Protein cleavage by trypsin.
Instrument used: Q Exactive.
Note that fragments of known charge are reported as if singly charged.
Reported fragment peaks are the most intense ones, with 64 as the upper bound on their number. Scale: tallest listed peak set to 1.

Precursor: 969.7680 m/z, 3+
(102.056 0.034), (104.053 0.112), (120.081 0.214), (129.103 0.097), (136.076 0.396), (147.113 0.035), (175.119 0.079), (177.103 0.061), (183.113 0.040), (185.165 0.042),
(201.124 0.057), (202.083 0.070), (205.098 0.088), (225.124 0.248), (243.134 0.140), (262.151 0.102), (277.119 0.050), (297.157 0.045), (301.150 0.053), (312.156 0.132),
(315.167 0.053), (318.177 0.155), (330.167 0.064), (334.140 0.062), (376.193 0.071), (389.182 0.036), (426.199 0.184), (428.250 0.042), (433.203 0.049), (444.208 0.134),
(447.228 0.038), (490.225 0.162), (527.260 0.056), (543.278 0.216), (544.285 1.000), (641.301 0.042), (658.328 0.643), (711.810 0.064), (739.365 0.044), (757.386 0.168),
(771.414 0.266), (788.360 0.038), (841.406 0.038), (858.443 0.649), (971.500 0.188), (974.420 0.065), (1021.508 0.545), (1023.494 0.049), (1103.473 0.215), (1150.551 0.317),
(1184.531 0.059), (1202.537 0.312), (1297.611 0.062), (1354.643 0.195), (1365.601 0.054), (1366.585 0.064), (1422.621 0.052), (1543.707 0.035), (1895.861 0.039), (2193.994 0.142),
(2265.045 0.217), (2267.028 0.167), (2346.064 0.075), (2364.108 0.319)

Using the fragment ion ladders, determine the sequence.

From precursor m/z 969.7680 and charge 3+, the neutral mass comes to 2906.282 Da.

We read the y series from the C-terminus, starting from water plus a proton (19.018):
y1 175.119: +156.101 = R
y2 262.151: +87.032 = S
y3 376.193: +114.042 = N
y4 447.228: +71.035 = A
y5 544.285: +97.057 = P
y6 658.328: +114.043 = N
y7 771.414: +113.086 = L/I
y8 858.443: +87.029 = S
y9 1021.508: +163.065 = Y
y10 1150.551: +129.043 = E
y11 1297.611: +147.060 = F
y12 1354.643: +57.032 = G
From the last y ion to the intact peptide (MH+): 1552.65 = residues not identified by this step

b ladder as read from the N-terminus, with a proton (1.007) as the base:
b? 315.167: +314.160 = a gap that may be K + W (this step gives no order)
b? 428.250: +113.083 = L/I
b? 788.360: +360.110 = residues not identified by this step
b? 974.420: +186.060 = a gap that may be W, or A + D, or E + G (this step gives no order)
b? 1103.473: +129.053 = E
b? 1202.537: +99.064 = V
b? 1365.601: +163.064 = Y
b? 1422.621: +57.020 = G

The complement of y 1354.643 lies 131.03 from b 1422.621: M

From these steps alone: (314.160 Da)L(360.110 Da)(186.060 Da)EVYGMGFEYSLNPANSR. Any L could be I.

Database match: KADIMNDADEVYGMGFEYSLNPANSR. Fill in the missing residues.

The gap of 314.160 is KAD, calculated 314.159.
The gap of 360.110 is MND, calculated 360.110.
The gap of 186.060 is AD, calculated 186.064.
Total: 2906.285 Da calculated, 2906.282 Da from the precursor.

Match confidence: 99%
Explained peaks:
544.29  y5
858.44  y8
658.33  y6
1021.51  y9
136.08  Y immonium
1150.55  y10
1202.54  b11
771.41  y7
1103.47  b10
120.08  F immonium
1354.64  y12
104.05  M immonium
262.15  y2
205.10  internal GF
175.12  y1
376.19  y3
202.08  internal NS
974.42  b9
711.81  b13++
334.14  internal GFE
1297.61  y11
177.10  internal GF-CO
1184.53  b11-H2O
201.12  internal SL
527.26  y5-NH3
1365.60  b12
315.17  b3
1422.62  b13
277.12  internal FE
297.16  b3-H2O
428.25  b4
641.30  y6-NH3
183.11  b2-NH3
447.23  y4
788.36  b7
102.06  E immonium